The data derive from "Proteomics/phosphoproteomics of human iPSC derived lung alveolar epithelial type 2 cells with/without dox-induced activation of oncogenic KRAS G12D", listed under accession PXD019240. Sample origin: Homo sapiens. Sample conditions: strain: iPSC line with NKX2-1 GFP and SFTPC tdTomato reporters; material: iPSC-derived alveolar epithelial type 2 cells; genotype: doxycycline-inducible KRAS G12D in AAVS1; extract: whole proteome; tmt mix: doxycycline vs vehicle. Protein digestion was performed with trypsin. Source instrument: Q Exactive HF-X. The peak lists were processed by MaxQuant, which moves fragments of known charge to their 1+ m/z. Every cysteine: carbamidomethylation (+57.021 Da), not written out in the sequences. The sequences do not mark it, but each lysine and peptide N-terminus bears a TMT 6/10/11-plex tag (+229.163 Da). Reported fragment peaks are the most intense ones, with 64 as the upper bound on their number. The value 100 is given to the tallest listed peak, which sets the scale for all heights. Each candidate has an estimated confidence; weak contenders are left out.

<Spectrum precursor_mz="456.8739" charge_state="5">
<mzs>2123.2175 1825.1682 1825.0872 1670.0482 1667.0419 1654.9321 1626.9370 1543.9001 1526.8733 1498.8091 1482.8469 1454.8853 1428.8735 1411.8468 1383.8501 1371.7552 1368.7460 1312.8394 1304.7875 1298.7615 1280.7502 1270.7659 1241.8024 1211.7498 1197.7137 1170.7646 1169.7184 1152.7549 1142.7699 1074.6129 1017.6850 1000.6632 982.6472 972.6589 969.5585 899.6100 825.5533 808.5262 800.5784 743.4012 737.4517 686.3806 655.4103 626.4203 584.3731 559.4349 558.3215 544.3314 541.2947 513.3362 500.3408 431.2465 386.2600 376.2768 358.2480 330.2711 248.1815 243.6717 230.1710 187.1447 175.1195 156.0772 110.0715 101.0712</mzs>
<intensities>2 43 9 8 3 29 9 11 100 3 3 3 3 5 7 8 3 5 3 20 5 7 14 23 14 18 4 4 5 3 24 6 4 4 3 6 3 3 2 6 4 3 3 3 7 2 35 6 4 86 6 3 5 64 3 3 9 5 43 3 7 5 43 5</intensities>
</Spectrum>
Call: RGDQGPKTIDQIHK, 99%
Precursor error: +0.6 ppm
Matched intensity: 63%
Cleavages seen: 10 of 13
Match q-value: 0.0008
Measured neutral mass: 2279.333 Da
Peak labels: 376.2768 (y1); 513.3362 (y2); 626.4203 (y3); 558.3215 (b3); 686.3806 (b4); 743.4012 (b5); 1197.7137 (b7); 1298.7615 (b8); 1411.8468 (b9); 1526.8733 (b10); 1654.9321 (b11); 737.4517 (y4-NH3); 541.2947 (b3-NH3); 1280.7502 (b8-H2O); 1169.7184 (a7); 1270.7659 (a8); 1383.8501 (a9); 1626.9370 (a11); 101.0712 (immonium Q); 110.0715 (immonium H); 230.1710 (whole tag)